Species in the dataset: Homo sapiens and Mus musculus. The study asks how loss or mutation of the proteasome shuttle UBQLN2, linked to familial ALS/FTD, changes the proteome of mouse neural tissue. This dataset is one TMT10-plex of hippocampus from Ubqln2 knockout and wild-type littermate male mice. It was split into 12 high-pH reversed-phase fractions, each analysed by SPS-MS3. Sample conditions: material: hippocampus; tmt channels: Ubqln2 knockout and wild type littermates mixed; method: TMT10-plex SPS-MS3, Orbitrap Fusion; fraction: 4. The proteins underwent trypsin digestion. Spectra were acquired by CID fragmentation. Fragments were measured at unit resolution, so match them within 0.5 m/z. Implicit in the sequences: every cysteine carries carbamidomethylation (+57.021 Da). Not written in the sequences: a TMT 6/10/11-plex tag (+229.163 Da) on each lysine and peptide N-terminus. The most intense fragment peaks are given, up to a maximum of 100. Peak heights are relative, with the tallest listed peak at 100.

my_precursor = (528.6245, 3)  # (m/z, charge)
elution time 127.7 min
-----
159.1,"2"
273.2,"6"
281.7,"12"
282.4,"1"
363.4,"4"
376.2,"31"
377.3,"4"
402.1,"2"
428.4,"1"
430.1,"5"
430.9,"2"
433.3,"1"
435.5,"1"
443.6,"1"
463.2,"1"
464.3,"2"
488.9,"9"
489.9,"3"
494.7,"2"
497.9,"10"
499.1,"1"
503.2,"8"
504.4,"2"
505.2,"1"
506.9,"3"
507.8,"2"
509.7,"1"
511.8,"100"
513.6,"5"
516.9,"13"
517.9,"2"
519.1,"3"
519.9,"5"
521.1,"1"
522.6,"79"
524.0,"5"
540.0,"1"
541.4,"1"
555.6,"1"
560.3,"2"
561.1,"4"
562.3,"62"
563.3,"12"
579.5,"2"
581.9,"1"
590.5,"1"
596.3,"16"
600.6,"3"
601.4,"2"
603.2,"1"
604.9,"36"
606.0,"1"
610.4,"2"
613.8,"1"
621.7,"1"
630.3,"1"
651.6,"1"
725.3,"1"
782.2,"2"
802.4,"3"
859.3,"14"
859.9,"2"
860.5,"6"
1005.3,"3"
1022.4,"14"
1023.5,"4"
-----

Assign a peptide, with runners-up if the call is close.
  PVDFNGYWK	95%

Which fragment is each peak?
imm W at 159.1, y2^2 at 281.7, y3^2 at 363.4, y1 at 376.2, y1 iso1 at 377.3, b6^2 at 430.1, b7^2 at 511.8, y2 at 562.3, y2 iso1 at 563.3, b8^2 at 604.9, b5 at 802.4, b6 at 859.3, b7 at 1022.4, b7 iso1 at 1023.5

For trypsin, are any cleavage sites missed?
No.

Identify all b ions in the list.
b5, b6, b7 and b8.

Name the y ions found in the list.
y1, y2 and y3.

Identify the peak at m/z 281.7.
The ion y2^2 accounts for m/z 281.7: the last 2 residues (WK), charge 2+.